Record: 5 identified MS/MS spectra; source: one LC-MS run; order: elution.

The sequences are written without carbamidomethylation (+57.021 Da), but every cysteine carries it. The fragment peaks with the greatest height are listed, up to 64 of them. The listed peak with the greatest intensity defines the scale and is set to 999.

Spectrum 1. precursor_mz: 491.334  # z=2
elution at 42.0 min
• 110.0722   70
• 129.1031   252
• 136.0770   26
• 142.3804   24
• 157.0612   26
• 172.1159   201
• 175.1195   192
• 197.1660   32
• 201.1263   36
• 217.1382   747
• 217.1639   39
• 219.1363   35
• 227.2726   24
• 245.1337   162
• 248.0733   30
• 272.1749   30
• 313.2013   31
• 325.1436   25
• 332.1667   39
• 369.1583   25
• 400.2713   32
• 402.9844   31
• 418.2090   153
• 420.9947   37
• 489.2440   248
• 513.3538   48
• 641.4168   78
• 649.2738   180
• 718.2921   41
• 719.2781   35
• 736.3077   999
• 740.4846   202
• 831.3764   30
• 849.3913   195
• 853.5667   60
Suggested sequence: KIVQLKPR
Probability: 0.90
Calculated mass: 980.6495 Da
Cleavages seen: 7 of 7
What each peak is:
• 110.0722   70 "none"
• 129.1031   252 "none"
• 136.0770   26 "none"
• 142.3804   24 "none"
• 157.0612   26 "none"
• 172.1159   201 "none"
• 175.1195   192 "y1"
• 197.1660   32 "none"
• 201.1263   36 "none"
• 217.1382   747 "none"
• 217.1639   39 "none"
• 219.1363   35 "none"
• 227.2726   24 "none"
• 245.1337   162 "none"
• 248.0733   30 "none"
• 272.1749   30 "y2"
• 313.2013   31 "none"
• 325.1436   25 "none"
• 332.1667   39 "none"
• 369.1583   25 "none"
• 400.2713   32 "y3"
• 402.9844   31 "none"
• 418.2090   153 "none"
• 420.9947   37 "none"
• 489.2440   248 "none"
• 513.3538   48 "y4"
• 641.4168   78 "y5"
• 649.2738   180 "none"
• 718.2921   41 "none"
• 719.2781   35 "none"
• 736.3077   999 "none"
• 740.4846   202 "y6"
• 831.3764   30 "none"
• 849.3913   195 "none"
• 853.5667   60 "y7"

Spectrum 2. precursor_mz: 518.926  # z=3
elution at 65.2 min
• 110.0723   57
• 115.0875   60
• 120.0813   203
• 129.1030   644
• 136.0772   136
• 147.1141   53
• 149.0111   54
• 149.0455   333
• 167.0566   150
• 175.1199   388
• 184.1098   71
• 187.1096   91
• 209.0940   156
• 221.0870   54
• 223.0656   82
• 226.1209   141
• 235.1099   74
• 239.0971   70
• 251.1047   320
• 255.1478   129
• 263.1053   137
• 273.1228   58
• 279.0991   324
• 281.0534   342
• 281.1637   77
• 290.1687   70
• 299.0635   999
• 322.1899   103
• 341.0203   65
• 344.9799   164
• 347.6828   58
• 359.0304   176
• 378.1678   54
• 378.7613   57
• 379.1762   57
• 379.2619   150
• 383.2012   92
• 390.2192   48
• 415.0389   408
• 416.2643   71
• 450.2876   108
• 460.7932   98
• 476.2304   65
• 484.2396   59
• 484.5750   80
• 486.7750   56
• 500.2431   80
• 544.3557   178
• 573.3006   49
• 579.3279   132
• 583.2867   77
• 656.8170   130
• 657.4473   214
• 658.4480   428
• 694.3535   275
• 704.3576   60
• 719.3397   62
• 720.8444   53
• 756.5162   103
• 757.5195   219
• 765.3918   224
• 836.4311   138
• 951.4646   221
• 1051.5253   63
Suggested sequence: NKFDVDAADEKFR
Probability: 0.99
Calculated mass: 1553.7474 Da
Cleavages seen: 10 of 12
What each peak is:
• 110.0723   57 "none"
• 115.0875   60 "none"
• 120.0813   203 "imm F"
• 129.1030   644 "none"
• 136.0772   136 "none"
• 147.1141   53 "none"
• 149.0111   54 "none"
• 149.0455   333 "none"
• 167.0566   150 "none"
• 175.1199   388 "y1"
• 184.1098   71 "none"
• 187.1096   91 "none"
• 209.0940   156 "none"
• 221.0870   54 "none"
• 223.0656   82 "none"
• 226.1209   141 "b2-NH3"
• 235.1099   74 "none"
• 239.0971   70 "none"
• 251.1047   320 "none"
• 255.1478   129 "none"
• 263.1053   137 "none"
• 273.1228   58 "none"
• 279.0991   324 "none"
• 281.0534   342 "none"
• 281.1637   77 "y4-H2O(2+)"
• 290.1687   70 "y4(2+)"
• 299.0635   999 "none"
• 322.1899   103 "y2"
• 341.0203   65 "none"
• 344.9799   164 "none"
• 347.6828   58 "y5(2+)"
• 359.0304   176 "none"
• 378.1678   54 "none"
• 378.7613   57 "none"
• 379.1762   57 "none"
• 379.2619   150 "none"
• 383.2012   92 "y6(2+)"
• 390.2192   48 "b3"
• 415.0389   408 "none"
• 416.2643   71 "none"
• 450.2876   108 "y3"
• 460.7932   98 "none"
• 476.2304   65 "y8(2+)"
• 484.2396   59 "none"
• 484.5750   80 "none"
• 486.7750   56 "none"
• 500.2431   80 "none"
• 544.3557   178 "none"
• 573.3006   49 "none"
• 579.3279   132 "y4"
• 583.2867   77 "y10(2+)"
• 656.8170   130 "y11(2+)"
• 657.4473   214 "none"
• 658.4480   428 "none"
• 694.3535   275 "y5"
• 704.3576   60 "none"
• 719.3397   62 "b6"
• 720.8444   53 "none"
• 756.5162   103 "none"
• 757.5195   219 "none"
• 765.3918   224 "y6"
• 836.4311   138 "y7"
• 951.4646   221 "y8"
• 1051.5253   63 "none"
Probable co-eluting peptide: DYVLKQIR, 2+, precursor 517.81. Ions: b2 at 279.0991; b3 at 378.1678; y3 at 416.2643; y5 at 657.4473; y6 at 756.5162

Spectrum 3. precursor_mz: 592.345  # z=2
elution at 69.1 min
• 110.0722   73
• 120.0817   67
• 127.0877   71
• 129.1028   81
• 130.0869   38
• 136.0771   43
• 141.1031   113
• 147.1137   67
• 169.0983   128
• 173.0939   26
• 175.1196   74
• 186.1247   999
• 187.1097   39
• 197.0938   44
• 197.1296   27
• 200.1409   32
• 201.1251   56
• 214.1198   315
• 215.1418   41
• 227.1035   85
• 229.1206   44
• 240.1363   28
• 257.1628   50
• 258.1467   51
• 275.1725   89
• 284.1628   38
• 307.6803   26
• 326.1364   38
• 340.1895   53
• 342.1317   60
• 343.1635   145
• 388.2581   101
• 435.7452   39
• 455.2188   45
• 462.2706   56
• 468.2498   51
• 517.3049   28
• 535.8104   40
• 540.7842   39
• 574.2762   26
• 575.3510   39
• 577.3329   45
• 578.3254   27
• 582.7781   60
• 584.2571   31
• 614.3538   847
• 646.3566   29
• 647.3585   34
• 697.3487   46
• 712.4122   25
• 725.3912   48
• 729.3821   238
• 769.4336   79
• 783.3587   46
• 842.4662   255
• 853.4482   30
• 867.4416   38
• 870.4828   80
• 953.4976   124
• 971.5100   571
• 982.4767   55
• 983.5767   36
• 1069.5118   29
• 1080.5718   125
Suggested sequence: LSLTGHISTVR
Probability: 0.90
Calculated mass: 1182.6721 Da
Cleavages seen: 8 of 10
What each peak is:
• 110.0722   73 "imm H"
• 120.0817   67 "none"
• 127.0877   71 "none"
• 129.1028   81 "none"
• 130.0869   38 "none"
• 136.0771   43 "none"
• 141.1031   113 "none"
• 147.1137   67 "none"
• 169.0983   128 "none"
• 173.0939   26 "none"
• 175.1196   74 "y1"
• 186.1247   999 "none"
• 187.1097   39 "none"
• 197.0938   44 "none"
• 197.1296   27 "none"
• 200.1409   32 "none"
• 201.1251   56 "b2"
• 214.1198   315 "none"
• 215.1418   41 "none"
• 227.1035   85 "none"
• 229.1206   44 "none"
• 240.1363   28 "none"
• 257.1628   50 "y2-NH3"
• 258.1467   51 "none"
• 275.1725   89 "none"
• 284.1628   38 "none"
• 307.6803   26 "none"
• 326.1364   38 "none"
• 340.1895   53 "none"
• 342.1317   60 "none"
• 343.1635   145 "none"
• 388.2581   101 "none"
• 435.7452   39 "y8(2+)"
• 455.2188   45 "none"
• 462.2706   56 "y4"
• 468.2498   51 "none"
• 517.3049   28 "none"
• 535.8104   40 "y10(2+)"
• 540.7842   39 "none"
• 574.2762   26 "none"
• 575.3510   39 "y5"
• 577.3329   45 "none"
• 578.3254   27 "none"
• 582.7781   60 "none"
• 584.2571   31 "none"
• 614.3538   847 "none"
• 646.3566   29 "none"
• 647.3585   34 "none"
• 697.3487   46 "none"
• 712.4122   25 "y6"
• 725.3912   48 "none"
• 729.3821   238 "none"
• 769.4336   79 "y7"
• 783.3587   46 "none"
• 842.4662   255 "none"
• 853.4482   30 "y8-NH3"
• 867.4416   38 "none"
• 870.4828   80 "y8"
• 953.4976   124 "none"
• 971.5100   571 "none"
• 982.4767   55 "none"
• 983.5767   36 "y9"
• 1069.5118   29 "none"
• 1080.5718   125 "none"

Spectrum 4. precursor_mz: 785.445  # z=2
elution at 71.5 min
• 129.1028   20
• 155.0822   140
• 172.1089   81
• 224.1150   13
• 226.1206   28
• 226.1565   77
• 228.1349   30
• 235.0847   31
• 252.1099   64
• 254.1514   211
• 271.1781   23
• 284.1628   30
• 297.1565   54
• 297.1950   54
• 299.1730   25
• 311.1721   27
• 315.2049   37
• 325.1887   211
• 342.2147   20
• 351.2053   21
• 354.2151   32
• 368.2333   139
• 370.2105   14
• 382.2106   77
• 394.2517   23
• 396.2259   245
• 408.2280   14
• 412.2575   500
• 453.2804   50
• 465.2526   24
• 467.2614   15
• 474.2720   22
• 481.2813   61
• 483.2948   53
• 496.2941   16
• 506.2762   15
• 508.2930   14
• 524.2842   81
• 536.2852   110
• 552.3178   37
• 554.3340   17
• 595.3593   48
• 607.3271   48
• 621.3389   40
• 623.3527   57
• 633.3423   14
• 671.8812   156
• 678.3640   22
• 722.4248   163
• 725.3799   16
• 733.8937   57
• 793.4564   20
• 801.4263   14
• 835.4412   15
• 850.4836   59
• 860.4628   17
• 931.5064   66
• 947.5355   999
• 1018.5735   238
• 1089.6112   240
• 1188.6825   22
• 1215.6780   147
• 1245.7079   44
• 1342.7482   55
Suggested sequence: AGVPGVAAPGAPAAAPPAK
Probability: 0.99
Calculated mass: 1568.8675 Da
Cleavages seen: 13 of 18
What each peak is:
• 129.1028   20 "y1-H2O"
• 155.0822   140 "PG internal"
• 172.1089   81 "none"
• 224.1150   13 "none"
• 226.1206   28 "APG internal"
• 226.1565   77 "none"
• 228.1349   30 "b3"
• 235.0847   31 "none"
• 252.1099   64 "none"
• 254.1514   211 "GVP internal"
• 271.1781   23 "none"
• 284.1628   30 "none"
• 297.1565   54 "AAPG internal"
• 297.1950   54 "y3-H2O"
• 299.1730   25 "GVAA internal"
• 311.1721   27 "GVPG internal"
• 315.2049   37 "y3"
• 325.1887   211 "b4"
• 342.2147   20 "none"
• 351.2053   21 "none"
• 354.2151   32 "a5"
• 368.2333   139 "none"
• 370.2105   14 "none"
• 382.2106   77 "b5"
• 394.2517   23 "none"
• 396.2259   245 "PGVAA internal"
• 408.2280   14 "PAAAP internal"
• 412.2575   500 "y4"
• 453.2804   50 "none"
• 465.2526   24 "none"
• 467.2614   15 "none"
• 474.2720   22 "y11(2+)"
• 481.2813   61 "b6"
• 483.2948   53 "y5"
• 496.2941   16 "none"
• 506.2762   15 "none"
• 508.2930   14 "none"
• 524.2842   81 "none"
• 536.2852   110 "none"
• 552.3178   37 "b7"
• 554.3340   17 "y6"
• 595.3593   48 "a8"
• 607.3271   48 "none"
• 621.3389   40 "none"
• 623.3527   57 "b8"
• 633.3423   14 "none"
• 671.8812   156 "y16(2+)"
• 678.3640   22 "none"
• 722.4248   163 "y8"
• 725.3799   16 "none"
• 733.8937   57 "none"
• 793.4564   20 "y9"
• 801.4263   14 "none"
• 835.4412   15 "none"
• 850.4836   59 "y10"
• 860.4628   17 "none"
• 931.5064   66 "none"
• 947.5355   999 "y11"
• 1018.5735   238 "y12"
• 1089.6112   240 "y13"
• 1188.6825   22 "y14"
• 1215.6780   147 "none"
• 1245.7079   44 "y15"
• 1342.7482   55 "y16"

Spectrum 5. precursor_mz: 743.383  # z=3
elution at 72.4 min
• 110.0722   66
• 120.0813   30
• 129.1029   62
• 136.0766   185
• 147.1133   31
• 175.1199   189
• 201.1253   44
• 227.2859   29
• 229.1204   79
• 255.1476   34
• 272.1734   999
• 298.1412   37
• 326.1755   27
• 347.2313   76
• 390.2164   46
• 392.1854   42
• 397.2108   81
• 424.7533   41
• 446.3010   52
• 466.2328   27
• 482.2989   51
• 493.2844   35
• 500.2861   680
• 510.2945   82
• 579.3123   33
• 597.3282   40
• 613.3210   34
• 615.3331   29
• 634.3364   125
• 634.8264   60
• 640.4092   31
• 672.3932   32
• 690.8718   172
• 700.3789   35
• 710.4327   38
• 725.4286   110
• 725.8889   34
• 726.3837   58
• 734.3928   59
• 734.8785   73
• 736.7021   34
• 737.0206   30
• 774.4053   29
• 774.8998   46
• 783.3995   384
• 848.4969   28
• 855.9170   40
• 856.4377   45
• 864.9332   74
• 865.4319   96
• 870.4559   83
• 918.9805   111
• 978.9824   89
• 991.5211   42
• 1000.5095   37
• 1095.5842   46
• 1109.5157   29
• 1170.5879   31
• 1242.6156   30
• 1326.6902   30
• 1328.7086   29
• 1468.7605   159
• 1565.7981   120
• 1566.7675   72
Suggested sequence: IDYPPEFHQRPGYLKDPR
Probability: 0.85
Runners-up: other, probability 0.15
Calculated mass: 2227.1174 Da
Cleavages seen: 6 of 17
What each peak is:
• 110.0722   66 "imm H"
• 120.0813   30 "imm F"
• 129.1029   62 "none"
• 136.0766   185 "imm Y"
• 147.1133   31 "none"
• 175.1199   189 "y1"
• 201.1253   44 "a2"
• 227.2859   29 "none"
• 229.1204   79 "b2"
• 255.1476   34 "y2-NH3"
• 272.1734   999 "y2"
• 298.1412   37 "none"
• 326.1755   27 "none"
• 347.2313   76 "none"
• 390.2164   46 "none"
• 392.1854   42 "b3"
• 397.2108   81 "none"
• 424.7533   41 "none"
• 446.3010   52 "none"
• 466.2328   27 "none"
• 482.2989   51 "none"
• 493.2844   35 "none"
• 500.2861   680 "none"
• 510.2945   82 "none"
• 579.3123   33 "none"
• 597.3282   40 "none"
• 613.3210   34 "none"
• 615.3331   29 "y10(2+)"
• 634.3364   125 "none"
• 634.8264   60 "none"
• 640.4092   31 "none"
• 672.3932   32 "none"
• 690.8718   172 "none"
• 700.3789   35 "none"
• 710.4327   38 "none"
• 725.4286   110 "none"
• 725.8889   34 "none"
• 726.3837   58 "none"
• 734.3928   59 "none"
• 734.8785   73 "none"
• 736.7021   34 "none"
• 737.0206   30 "none"
• 774.4053   29 "y6-NH3"
• 774.8998   46 "none"
• 783.3995   384 "none"
• 848.4969   28 "none"
• 855.9170   40 "none"
• 856.4377   45 "none"
• 864.9332   74 "none"
• 865.4319   96 "none"
• 870.4559   83 "y14(2+)"
• 918.9805   111 "y15(2+)"
• 978.9824   89 "b16(2+)"
• 991.5211   42 "y16-H2O(2+)"
• 1000.5095   37 "y16(2+)"
• 1095.5842   46 "none"
• 1109.5157   29 "b9-H2O"
• 1170.5879   31 "none"
• 1242.6156   30 "none"
• 1326.6902   30 "none"
• 1328.7086   29 "none"
• 1468.7605   159 "none"
• 1565.7981   120 "none"
• 1566.7675   72 "none"

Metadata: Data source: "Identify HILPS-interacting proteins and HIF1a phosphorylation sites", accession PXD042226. Sample from Homo sapiens. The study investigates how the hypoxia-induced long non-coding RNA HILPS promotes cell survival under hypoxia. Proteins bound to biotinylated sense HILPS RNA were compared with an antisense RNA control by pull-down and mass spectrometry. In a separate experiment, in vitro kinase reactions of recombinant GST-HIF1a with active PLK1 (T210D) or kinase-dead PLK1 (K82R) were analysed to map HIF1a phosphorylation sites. The peptides come from proteins digested with trypsin. Tandem mass spectra were obtained on Q Exactive by means of HCD fragmentation.